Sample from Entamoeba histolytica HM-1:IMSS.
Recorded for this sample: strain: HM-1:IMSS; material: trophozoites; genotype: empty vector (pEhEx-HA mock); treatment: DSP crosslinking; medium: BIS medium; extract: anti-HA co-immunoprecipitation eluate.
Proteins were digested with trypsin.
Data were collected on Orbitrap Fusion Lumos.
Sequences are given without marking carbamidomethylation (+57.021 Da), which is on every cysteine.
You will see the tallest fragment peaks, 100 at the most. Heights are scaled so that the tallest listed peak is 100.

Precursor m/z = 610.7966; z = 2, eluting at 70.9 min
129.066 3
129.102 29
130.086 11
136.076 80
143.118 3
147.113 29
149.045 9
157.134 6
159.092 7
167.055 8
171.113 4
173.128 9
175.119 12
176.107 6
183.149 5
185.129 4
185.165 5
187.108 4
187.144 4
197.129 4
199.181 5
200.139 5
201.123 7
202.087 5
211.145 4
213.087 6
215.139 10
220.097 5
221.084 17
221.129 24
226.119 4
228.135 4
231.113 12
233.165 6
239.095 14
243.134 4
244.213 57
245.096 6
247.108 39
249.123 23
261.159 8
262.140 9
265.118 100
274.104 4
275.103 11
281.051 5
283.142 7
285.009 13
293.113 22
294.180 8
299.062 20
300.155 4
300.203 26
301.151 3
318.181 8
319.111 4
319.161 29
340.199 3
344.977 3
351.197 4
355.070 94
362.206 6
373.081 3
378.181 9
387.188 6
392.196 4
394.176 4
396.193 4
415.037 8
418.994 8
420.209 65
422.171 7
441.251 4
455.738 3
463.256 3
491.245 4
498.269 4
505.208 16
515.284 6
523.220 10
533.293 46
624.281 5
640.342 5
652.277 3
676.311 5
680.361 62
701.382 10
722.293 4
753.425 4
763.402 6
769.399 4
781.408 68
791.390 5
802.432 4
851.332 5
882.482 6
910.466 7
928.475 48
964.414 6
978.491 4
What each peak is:
ion	m/z
a2	265.118
immonium Y	136.076
y7	781.408
y4	420.209
y6	680.361
y8	928.475
y5	533.293
y1	147.113
y3	319.161
y1-H2O	129.102
int. FT-CO	221.129
int. FT	249.123
b2	293.113
int. FT-H2O	231.113
b2-H2O	275.103
y1-NH3	130.086
b4-H2O	523.220
int. LT	215.139
y2	262.140
int. FTF-H2O	378.181
int. FL	261.159
y8-H2O	910.466
b3-H2O	422.171
int. FL-CO	233.165
y7-H2O	763.402
int. LTGD	387.188
int. TFL	362.206
y5-H2O	515.284
int. LT-CO	187.144
int. LT-H2O	197.129
int. FTF	396.193
int. TGD	274.104
int. TFLT	463.256
y3-H2O	301.151
y8-H2O 2+	455.738
Rank 1: EYFTFLTGDK - secure, 99%
PTMs: none; Elemental formula: C58H81N11O18; Precursor mass error: +2.1 ppm; Share of listed intensity explained: 57%; Backbone bonds with an ion: 8 of 9; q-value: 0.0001; Species: Entamoeba histolytica